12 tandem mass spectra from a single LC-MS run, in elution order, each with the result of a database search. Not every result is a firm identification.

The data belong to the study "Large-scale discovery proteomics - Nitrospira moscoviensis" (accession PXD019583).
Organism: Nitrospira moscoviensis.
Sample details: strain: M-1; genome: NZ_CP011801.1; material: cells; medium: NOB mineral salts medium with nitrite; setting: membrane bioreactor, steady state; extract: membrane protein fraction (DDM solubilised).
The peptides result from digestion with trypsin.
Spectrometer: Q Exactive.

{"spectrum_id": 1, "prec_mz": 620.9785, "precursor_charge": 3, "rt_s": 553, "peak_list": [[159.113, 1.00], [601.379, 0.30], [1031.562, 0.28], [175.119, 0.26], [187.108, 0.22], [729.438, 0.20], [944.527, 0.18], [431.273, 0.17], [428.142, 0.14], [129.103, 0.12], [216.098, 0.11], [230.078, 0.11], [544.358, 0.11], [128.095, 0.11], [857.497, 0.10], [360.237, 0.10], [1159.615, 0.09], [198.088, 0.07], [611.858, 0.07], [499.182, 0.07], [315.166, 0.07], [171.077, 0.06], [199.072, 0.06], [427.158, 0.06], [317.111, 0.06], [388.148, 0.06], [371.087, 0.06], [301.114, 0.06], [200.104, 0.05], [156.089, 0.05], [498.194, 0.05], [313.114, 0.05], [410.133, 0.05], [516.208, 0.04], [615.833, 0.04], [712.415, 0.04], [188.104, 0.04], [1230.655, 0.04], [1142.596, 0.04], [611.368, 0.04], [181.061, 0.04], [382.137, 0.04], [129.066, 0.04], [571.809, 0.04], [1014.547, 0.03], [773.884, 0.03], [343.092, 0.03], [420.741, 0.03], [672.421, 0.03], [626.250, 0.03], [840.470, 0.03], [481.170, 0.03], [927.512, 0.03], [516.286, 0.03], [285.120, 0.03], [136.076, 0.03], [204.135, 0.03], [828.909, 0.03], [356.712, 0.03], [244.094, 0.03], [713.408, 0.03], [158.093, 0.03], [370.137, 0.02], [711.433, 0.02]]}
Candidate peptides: {"SVQSGGDAQSSQQGLAK[Carbamidomethyl]R": "probable"}
Chemical formula: C73H125N27O30 | Mass error: +2.7 ppm | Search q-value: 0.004 | Protein's organism: Nitrospira moscoviensis
Matched peaks: y1-NH3 = 158.093 | a2 = 159.113 | y1 = 175.119 | b2 = 187.108 | QS-CO internal = 188.104 | QS-H2O internal = 198.088 | AQ internal = 200.104 | QS internal = 216.098 | GGD internal = 230.078 | GDA internal = 244.094 | GGDA internal = 301.114 | b3 = 315.166 | SGGD internal = 317.111 | y6-NH3^2 = 356.712 | y2 = 360.237 | y7-NH3^2 = 420.741 | y3 = 431.273 | y9^2 = 516.286 | y4 = 544.358 | y5 = 601.379 | y11^2 = 615.833 | y6-NH3 = 712.415 | y6 = 729.438 | y15^2 = 773.884 | y16-H2O^2 = 828.909 | y7-NH3 = 840.470 | y7 = 857.497 | y8 = 944.527 | y9 = 1031.562 | y10-NH3 = 1142.596 | y10 = 1159.615 | y11 = 1230.655

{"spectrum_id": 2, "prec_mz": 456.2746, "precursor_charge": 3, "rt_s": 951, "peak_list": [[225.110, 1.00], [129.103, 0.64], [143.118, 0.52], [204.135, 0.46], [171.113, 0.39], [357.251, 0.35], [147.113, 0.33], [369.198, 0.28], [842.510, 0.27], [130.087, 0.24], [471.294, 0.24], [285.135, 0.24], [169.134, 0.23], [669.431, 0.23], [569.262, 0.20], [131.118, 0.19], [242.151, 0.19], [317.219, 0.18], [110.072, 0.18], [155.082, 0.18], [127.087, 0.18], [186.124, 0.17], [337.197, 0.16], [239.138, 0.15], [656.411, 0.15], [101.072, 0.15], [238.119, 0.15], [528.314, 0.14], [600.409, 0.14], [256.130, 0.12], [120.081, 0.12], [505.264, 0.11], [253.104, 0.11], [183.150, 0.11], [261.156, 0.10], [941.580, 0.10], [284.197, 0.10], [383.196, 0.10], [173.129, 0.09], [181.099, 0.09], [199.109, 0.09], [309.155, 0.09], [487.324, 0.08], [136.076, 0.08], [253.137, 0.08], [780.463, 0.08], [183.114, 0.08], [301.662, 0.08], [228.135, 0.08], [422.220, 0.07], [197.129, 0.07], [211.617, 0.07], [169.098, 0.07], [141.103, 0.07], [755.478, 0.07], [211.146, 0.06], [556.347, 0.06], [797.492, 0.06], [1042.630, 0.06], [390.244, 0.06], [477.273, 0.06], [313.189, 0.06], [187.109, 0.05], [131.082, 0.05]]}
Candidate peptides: {"VAGPTVSVK[Carbamidomethyl]GPLGK": "possible"}
Matched peaks: y1-H2O = 129.103 | y1-NH3 = 130.087 | a2 = 143.118 | y1 = 147.113 | b2 = 171.113 | y2-H2O = 186.124 | y2-NH3 = 187.109 | y2 = 204.135 | b3 = 228.135 | GPT-H2O internal = 238.119 | GPT internal = 256.130 | y3 = 317.219 | y5 = 471.294 | b10^2 = 477.273 | y6 = 656.411 | y7 = 755.478 | y8 = 842.510 | y9 = 941.580 | y10 = 1042.630

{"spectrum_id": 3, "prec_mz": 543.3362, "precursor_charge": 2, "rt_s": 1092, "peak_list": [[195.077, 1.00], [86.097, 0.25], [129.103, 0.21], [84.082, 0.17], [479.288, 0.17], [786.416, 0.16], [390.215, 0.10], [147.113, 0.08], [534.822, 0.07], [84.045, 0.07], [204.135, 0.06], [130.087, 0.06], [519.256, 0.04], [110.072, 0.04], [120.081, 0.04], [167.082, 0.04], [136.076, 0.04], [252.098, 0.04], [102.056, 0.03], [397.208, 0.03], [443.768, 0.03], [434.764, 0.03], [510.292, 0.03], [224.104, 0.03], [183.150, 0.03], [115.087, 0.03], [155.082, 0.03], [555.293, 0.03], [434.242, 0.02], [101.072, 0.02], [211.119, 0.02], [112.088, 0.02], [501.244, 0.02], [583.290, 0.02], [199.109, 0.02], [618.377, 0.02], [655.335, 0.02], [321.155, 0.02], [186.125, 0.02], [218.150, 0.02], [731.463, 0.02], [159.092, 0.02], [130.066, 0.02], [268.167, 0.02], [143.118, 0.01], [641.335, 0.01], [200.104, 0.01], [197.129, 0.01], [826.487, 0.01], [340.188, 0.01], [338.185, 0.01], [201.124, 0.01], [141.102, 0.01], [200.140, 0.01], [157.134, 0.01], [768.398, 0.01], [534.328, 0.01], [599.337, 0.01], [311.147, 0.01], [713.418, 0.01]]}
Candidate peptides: {"[Formyl]-VARLMIRAK": "likely"}
Matched peaks: immonium K-NH3 = 84.082 | immonium L/I = 86.097 | immonium R-NH3 = 112.088 | y1-H2O = 129.103 | y1-NH3 = 130.087 | y1 = 147.113 | b2 = 199.109 | y2-H2O = 200.140 | y2-NH3 = 201.124 | y2 = 218.150 | b3-NH3 = 338.185 | b7^2 = 434.764 | precursor-H2O^2 = 534.328 | precursor-NH3^2 = 534.822 | b5 = 599.337 | y5 = 618.377 | y6 = 731.463

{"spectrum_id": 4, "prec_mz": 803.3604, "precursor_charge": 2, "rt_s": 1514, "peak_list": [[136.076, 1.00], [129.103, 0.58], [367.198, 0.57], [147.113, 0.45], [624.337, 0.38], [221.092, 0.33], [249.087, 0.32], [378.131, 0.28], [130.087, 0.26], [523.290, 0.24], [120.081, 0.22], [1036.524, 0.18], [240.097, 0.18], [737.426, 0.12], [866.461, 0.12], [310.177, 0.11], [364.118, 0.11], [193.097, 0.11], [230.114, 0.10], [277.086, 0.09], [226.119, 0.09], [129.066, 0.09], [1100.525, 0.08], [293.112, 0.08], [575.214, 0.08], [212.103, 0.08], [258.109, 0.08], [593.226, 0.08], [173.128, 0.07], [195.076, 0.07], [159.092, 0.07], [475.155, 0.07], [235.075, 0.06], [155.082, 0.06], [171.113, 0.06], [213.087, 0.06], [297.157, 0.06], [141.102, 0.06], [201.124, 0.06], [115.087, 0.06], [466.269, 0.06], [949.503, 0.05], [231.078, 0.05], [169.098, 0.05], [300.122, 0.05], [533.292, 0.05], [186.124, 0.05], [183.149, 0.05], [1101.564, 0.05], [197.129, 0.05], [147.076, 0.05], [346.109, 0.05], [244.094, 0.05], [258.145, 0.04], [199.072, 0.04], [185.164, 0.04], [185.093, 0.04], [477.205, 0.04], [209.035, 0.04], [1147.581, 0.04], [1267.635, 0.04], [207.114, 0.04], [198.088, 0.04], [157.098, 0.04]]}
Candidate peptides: {"[Formyl]-GYEQSM[Oxidation]EITGVGYK": "probable"}
Chemical formula: C69H104N16O26S | Mass error: +2.1 ppm | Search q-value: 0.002 | Protein's organism: Nitrospira moscoviensis
Matched peaks: y1-H2O = 129.103 | y1-NH3 = 130.087 | immonium Y = 136.076 | y1 = 147.113 | GV internal = 157.098 | a2 = 221.092 | EQ-CO internal = 230.114 | b2-H2O = 231.078 | SM[Oxidation] internal = 235.075 | EQ-H2O internal = 240.097 | b2 = 249.087 | EQ internal = 258.109 | TGV internal = 258.145 | M[Oxidation]E internal = 277.086 | YE internal = 293.112 | y2 = 310.177 | SM[Oxidation]E-H2O internal = 346.109 | SM[Oxidation]E internal = 364.118 | y3 = 367.198 | b3 = 378.131 | y4 = 466.269 | SM[Oxidation]EI internal = 477.205 | y5 = 523.290 | b5-H2O = 575.214 | b5 = 593.226 | y6 = 624.337 | y7 = 737.426 | y8 = 866.461 | y9-CH4SO = 949.503 | y10 = 1100.525

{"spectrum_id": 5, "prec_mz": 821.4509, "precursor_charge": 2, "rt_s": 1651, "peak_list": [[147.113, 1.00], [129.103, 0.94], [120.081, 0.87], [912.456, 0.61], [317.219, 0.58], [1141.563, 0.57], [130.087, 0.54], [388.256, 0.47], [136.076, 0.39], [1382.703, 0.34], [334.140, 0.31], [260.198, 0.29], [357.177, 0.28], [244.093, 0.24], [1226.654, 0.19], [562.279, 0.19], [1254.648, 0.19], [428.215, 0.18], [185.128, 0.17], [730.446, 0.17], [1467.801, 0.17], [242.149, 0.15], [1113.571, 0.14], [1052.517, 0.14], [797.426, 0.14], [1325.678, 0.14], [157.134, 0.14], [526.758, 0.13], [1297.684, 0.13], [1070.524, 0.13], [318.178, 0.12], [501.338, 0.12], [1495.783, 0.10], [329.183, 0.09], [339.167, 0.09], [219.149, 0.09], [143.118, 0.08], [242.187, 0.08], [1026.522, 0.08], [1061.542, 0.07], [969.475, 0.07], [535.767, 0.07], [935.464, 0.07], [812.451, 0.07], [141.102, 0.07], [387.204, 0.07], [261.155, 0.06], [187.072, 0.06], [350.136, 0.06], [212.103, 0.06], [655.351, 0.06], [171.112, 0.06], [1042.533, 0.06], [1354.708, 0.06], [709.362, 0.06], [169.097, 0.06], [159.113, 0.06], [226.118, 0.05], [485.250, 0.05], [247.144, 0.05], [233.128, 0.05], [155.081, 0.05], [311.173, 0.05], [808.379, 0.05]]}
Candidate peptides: {"[Formyl]-NTLAARAADGTALAGLK": "likely", "NT[Formyl]LAARAADGTALAGLK": "unlikely"}
These differ only in where the modification sits.
Protein's organism: Nitrospira moscoviensis
Matched peaks for the first candidate: y1-H2O = 129.103 | y1-NH3 = 130.087 | GL-CO internal = 143.118 | y1 = 147.113 | LA-CO internal = 157.134 | GL internal = 171.112 | LA internal = 185.128 | AD internal = 187.072 | LAG internal = 242.149 | y2-H2O = 242.187 | b2 = 244.093 | y2 = 260.198 | y3 = 317.219 | a3 = 329.183 | b3-H2O = 339.167 | b3 = 357.177 | y4 = 388.256 | b4 = 428.215 | y5 = 501.338 | b11-H2O^2 = 526.758 | b11^2 = 535.767 | b12-H2O^2 = 562.279 | b6 = 655.351 | b7-NH3 = 709.362 | y8 = 730.446 | b8 = 797.426 | precursor-H2O^2 = 812.451 | b9 = 912.456 | b10 = 969.475 | a11 = 1042.533 | b11-H2O = 1052.517 | b11 = 1070.524 | a12 = 1113.571 | b12 = 1141.563 | a13 = 1226.654 | b13 = 1254.648 | a14 = 1297.684 | b14 = 1325.678 | a15 = 1354.708 | b15 = 1382.703 | a16 = 1467.801 | b16 = 1495.783

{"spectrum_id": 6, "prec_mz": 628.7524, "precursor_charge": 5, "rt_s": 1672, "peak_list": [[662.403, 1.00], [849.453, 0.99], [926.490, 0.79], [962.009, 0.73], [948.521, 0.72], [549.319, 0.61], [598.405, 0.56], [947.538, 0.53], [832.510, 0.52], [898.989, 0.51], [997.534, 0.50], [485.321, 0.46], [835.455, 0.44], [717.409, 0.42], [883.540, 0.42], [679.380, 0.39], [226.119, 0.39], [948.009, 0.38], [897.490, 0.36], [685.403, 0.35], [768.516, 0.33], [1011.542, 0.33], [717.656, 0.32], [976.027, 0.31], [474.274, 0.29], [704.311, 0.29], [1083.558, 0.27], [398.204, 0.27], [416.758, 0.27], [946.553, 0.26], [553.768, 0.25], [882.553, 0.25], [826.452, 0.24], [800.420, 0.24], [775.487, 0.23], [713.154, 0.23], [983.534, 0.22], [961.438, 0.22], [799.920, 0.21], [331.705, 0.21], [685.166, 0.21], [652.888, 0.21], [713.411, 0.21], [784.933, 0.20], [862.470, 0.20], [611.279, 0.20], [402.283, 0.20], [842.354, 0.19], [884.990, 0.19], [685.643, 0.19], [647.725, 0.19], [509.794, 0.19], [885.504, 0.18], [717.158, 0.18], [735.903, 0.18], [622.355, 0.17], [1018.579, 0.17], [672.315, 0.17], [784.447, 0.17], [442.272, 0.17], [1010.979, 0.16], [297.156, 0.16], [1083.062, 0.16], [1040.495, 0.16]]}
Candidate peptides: {"VVESRPEENLLFVRGAVPGAAN[Deamidated]GLIM[Oxidation]VRK selected as M+1": "probable"}
Chemical formula: C138H232N40O41S | Protein's organism: Nitrospira moscoviensis
Matched peaks: PGA internal = 226.119 | PGAA internal = 297.156 | y5^2 = 331.705 | y3 = 402.283 | y7^2 = 416.758 | y8-CH4SO^2 = 442.272 | y8^2 = 474.274 | y4-CH4SO = 485.321 | y9^2 = 509.794 | y4 = 549.319 | y5-CH4SO = 598.405 | y5 = 662.403 | y15^2 = 735.903 | y7-CH4SO = 768.516 | y6 = 775.487 | b24^3 = 826.452 | y7 = 832.510 | y8-CH4SO = 883.540 | b16^2 = 898.989 | y8 = 947.538 | b17^2 = 948.521 | y9 = 1018.579 | b9 = 1040.495

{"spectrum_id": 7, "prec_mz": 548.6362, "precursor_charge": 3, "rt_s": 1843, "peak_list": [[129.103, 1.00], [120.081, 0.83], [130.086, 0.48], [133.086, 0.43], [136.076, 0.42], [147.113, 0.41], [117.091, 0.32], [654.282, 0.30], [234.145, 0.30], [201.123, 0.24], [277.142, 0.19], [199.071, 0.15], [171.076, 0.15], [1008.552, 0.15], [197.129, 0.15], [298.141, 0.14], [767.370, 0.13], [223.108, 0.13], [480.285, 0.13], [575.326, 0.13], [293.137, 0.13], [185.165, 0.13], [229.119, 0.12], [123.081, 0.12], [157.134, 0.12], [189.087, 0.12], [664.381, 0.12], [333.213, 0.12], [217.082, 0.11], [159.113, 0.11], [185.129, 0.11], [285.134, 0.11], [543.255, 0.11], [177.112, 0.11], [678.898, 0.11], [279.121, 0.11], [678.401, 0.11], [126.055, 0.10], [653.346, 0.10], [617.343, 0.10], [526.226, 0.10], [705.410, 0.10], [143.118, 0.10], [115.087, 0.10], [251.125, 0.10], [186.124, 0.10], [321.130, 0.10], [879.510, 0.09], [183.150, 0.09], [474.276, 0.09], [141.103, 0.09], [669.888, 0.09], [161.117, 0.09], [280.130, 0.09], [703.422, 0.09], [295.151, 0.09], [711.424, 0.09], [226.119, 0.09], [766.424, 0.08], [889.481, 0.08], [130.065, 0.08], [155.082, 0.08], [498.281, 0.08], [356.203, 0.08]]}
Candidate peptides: {"ESVAQRLLEHFVSK selected as M+1": "confident"}
Chemical formula: C73H119N21O22 | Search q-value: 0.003 | Protein's organism: Nitrospira moscoviensis
Matched peaks: immonium F = 120.081 | y1-H2O = 129.103 | y1-NH3 = 130.086 | y1 = 147.113 | a2 = 189.087 | b2-H2O = 199.071 | b2 = 217.082 | y2 = 234.145 | b3-H2O = 298.141 | y3 = 333.213 | AQR internal = 356.203 | y4 = 480.285 | y5 = 617.343 | y11^2 = 664.381 | b7-H2O = 766.424 | b8-H2O = 879.510 | b9-H2O = 1008.552

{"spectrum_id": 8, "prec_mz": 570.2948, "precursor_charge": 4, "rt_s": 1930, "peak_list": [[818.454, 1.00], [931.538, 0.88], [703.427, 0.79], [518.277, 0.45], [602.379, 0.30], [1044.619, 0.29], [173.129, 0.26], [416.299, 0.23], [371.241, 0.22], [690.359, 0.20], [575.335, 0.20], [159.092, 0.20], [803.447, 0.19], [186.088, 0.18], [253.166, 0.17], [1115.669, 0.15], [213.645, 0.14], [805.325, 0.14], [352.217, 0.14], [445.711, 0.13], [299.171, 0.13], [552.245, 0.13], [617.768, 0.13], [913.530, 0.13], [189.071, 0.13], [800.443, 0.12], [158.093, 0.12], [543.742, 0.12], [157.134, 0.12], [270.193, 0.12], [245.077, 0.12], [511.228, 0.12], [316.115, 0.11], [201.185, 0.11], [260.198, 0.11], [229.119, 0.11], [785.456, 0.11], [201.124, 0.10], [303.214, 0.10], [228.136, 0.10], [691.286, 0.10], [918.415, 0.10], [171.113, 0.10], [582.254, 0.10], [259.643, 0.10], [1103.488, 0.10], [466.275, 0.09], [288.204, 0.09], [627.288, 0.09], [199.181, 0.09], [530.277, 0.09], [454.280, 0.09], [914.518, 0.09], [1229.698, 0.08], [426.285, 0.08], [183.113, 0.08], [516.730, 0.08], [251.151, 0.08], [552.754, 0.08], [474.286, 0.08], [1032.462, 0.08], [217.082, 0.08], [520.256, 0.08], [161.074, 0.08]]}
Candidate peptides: {"MGNTRM[Oxidation]N[Deamidated]GGINALLDTWIRK": "likely", "MGN[Deamidated]TRM[Oxidation]NGGINALLDTWIRK": "unlikely"}
These differ only in where the modification sits.
Matched peaks for the first candidate: NA-CO internal = 158.093 | immonium W = 159.092 | a2 = 161.074 | GI internal = 171.113 | NA internal = 186.088 | b2 = 189.071 | LD-CO internal = 201.124 | DT internal = 217.082 | IN internal = 228.136 | LD internal = 229.119 | IR internal = 270.193 | INA internal = 299.171 | y2 = 303.214 | y5^2 = 352.217 | y3 = 416.299 | y7^2 = 466.275 | b11^2 = 582.254 | y4 = 602.379 | b12^2 = 617.768 | y5 = 703.427 | y6-H2O = 800.443 | y6 = 818.454 | y7-H2O = 913.530 | y7-NH3 = 914.518 | y7 = 931.538 | y8 = 1044.619 | y9 = 1115.669 | y10 = 1229.698

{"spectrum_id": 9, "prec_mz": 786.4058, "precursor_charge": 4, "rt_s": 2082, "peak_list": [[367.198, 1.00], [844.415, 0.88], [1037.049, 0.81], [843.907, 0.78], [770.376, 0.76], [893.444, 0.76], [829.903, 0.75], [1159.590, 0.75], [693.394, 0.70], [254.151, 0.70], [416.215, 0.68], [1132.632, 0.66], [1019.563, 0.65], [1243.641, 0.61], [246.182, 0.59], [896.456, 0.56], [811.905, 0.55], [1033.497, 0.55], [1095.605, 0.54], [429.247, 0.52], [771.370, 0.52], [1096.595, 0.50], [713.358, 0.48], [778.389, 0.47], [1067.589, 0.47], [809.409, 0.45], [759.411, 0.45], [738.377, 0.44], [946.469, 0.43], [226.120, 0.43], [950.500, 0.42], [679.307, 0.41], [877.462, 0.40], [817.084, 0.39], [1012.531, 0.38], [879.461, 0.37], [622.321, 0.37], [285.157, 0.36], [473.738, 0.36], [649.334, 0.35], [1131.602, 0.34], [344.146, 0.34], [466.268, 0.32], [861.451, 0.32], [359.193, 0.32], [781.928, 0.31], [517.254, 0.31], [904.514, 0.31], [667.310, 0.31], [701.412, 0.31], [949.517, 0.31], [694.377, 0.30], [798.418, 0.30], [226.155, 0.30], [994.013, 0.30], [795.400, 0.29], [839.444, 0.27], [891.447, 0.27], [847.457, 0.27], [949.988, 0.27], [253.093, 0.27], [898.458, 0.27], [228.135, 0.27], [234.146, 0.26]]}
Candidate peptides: {"LTFRM[Oxidation]LYAFHENFVLPLSHDEVVYGK selected as M+1": "confident"}
Chemical formula: C148H217N35O39S | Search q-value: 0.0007 | Protein's organism: Nitrospira moscoviensis
Matched peaks: DEV internal = 344.146 | y3 = 367.198 | y4 = 466.268 | y8^2 = 473.738 | y9^2 = 517.254 | y11^2 = 622.321 | PLSHDE internal = 679.307 | y6 = 694.377 | b11^2 = 713.358 | b12^2 = 770.376 | b19^3 = 778.389 | y7 = 809.409 | b13^2 = 843.907 | b13^2+i = 844.415 | b14^2 = 893.444 | y8 = 946.469 | b15^2 = 949.988 | b8 = 1012.531 | y9 = 1033.497 | b9-CH4SO = 1095.605 | a9 = 1131.602 | b9 = 1159.590 | y11 = 1243.641

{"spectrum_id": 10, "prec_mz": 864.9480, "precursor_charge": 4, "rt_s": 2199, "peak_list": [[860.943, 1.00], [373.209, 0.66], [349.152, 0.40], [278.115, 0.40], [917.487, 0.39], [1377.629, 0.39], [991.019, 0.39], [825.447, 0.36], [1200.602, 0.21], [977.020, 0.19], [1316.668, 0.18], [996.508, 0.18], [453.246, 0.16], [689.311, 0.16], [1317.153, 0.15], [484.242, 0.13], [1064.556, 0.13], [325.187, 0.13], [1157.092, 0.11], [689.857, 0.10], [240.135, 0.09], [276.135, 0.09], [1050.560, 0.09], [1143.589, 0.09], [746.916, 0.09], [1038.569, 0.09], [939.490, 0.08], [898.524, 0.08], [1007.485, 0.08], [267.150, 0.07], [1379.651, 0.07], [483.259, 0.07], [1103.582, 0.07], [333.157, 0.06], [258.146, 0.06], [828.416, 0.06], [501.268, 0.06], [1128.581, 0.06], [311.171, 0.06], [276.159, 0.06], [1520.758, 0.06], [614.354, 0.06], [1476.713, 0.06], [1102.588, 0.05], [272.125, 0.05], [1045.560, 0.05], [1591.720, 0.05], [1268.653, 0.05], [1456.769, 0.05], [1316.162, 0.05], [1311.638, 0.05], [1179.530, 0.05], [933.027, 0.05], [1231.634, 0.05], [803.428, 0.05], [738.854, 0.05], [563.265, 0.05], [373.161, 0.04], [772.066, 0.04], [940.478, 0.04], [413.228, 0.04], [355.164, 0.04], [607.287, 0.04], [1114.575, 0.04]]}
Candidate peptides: {"LRASYGTGFRAPTLNDLFFQGFGNPNLQPEK selected as M+1": "confident"}
Chemical formula: C158H235N43O45 | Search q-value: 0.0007 | Protein's organism: Nitrospira moscoviensis
Matched peaks: y2-H2O = 258.146 | FQ internal = 276.135 | y2 = 276.159 | PNL internal = 325.187 | FQG internal = 333.157 | QPE internal = 355.164 | y3 = 373.209 | y7^2 = 413.228 | PNLQ internal = 453.246 | y4-H2O = 483.259 | y4-NH3 = 484.242 | y4 = 501.268 | y5 = 614.354 | b13^2 = 689.857 | b15^2 = 803.428 | y7 = 825.447 | b16^2 = 860.943 | b17^2 = 917.487 | y8 = 939.490 | b18^2 = 991.019 | y9 = 996.508 | b19^2 = 1064.556 | b20^2 = 1128.581 | y10 = 1143.589 | b21^2 = 1157.092 | y11 = 1200.602 | y12-NH3 = 1311.638 | b24^2 = 1316.162 | y23-H2O^2 = 1316.668 | y23-NH3^2 = 1317.153

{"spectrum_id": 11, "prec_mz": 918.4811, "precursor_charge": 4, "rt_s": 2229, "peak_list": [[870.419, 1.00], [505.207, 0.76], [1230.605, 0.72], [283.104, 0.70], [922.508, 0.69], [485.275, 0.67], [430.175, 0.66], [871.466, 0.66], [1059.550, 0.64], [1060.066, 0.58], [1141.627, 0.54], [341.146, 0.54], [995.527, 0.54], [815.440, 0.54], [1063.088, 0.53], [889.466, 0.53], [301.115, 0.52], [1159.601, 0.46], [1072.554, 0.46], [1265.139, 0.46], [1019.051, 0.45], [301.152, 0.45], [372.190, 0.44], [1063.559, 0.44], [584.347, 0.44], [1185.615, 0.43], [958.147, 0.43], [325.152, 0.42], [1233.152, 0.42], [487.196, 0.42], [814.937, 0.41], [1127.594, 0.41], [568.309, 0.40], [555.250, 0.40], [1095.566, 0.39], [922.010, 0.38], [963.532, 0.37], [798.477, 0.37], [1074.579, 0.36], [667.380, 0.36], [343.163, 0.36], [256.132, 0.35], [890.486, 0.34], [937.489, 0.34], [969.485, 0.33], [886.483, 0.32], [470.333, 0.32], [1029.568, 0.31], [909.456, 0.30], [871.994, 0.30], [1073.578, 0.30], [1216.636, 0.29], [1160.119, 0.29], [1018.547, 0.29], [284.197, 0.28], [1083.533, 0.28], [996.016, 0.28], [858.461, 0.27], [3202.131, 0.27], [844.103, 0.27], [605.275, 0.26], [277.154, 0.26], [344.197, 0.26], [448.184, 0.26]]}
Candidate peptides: {"VIASGGVLTPGTSPDQAQM[Oxidation]TLEELSAAVEAARRAQK selected as M+2": "likely", "VIASGGVLTPGTSPDQAQM[Oxidation]TLEELSAAVEAARRAQ[Deamidated]K selected as M+1": "unlikely", "VIASGGVLTPGTSPDQAQ[Deamidated]M[Oxidation]TLEELSAAVEAARRAQK selected as M+1": "unlikely"}
A deamidated peptide is hard to tell from a heavier isotope of the unmodified one.
Protein's organism: Nitrospira moscoviensis
Matched peaks for the first candidate: b3 = 284.197 | b6 = 485.275 | b7 = 584.347 | b9 = 798.477 | y15^2 = 814.937 | y15^2+i = 815.440 | y16^2 = 871.466 | y17^2 = 922.010 | y17^2+i = 922.508 | y18-CH4SO^2 = 963.532 | y18^2 = 995.527 | y19^2 = 1059.550 | y22^2 = 1216.636 | y23-CH4SO^2 = 1233.152 | y23^2 = 1265.139

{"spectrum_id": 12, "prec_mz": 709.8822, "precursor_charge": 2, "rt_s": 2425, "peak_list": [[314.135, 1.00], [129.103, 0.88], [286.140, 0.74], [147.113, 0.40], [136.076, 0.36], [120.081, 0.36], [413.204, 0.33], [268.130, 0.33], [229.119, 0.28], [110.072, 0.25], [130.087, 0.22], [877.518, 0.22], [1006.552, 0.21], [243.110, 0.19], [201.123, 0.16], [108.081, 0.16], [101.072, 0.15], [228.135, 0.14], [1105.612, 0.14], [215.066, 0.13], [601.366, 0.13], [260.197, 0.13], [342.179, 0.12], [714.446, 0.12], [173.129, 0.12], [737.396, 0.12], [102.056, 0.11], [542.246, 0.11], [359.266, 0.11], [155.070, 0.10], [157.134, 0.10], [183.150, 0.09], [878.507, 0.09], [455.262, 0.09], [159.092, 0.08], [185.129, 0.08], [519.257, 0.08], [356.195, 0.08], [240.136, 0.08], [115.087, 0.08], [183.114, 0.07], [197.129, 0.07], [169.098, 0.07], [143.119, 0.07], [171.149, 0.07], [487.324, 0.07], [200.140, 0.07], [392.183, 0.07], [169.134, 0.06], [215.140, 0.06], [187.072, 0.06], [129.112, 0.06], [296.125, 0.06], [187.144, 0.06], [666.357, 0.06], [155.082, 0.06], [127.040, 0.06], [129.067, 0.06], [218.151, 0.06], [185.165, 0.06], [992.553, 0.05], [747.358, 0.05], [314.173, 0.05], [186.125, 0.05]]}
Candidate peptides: {"[Formyl]-EGVVEYLNQVLK": "probable"}
Chemical formula: C64H103N15O21 | Mass error: +3.2 ppm | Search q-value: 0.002 | Protein's organism: Nitrospira moscoviensis
Matched peaks: immonium Q = 101.072 | immonium E = 102.056 | y1-H2O = 129.103 | y1-NH3 = 130.087 | immonium Y = 136.076 | y1 = 147.113 | a2 = 187.072 | LN-CO internal = 200.140 | VE-CO internal = 201.123 | b2 = 215.066 | LN internal = 228.135 | VE internal = 229.119 | NQ internal = 243.110 | y2 = 260.197 | a3 = 286.140 | b3-H2O = 296.125 | b3 = 314.135 | NQV internal = 342.179 | LNQ internal = 356.195 | y3 = 359.266 | VEY internal = 392.183 | b4 = 413.204 | LNQV internal = 455.262 | y4 = 487.324 | YLNQ internal = 519.257 | b5 = 542.246 | y5 = 601.366 | y6 = 714.446 | y7 = 877.518 | y8 = 1006.552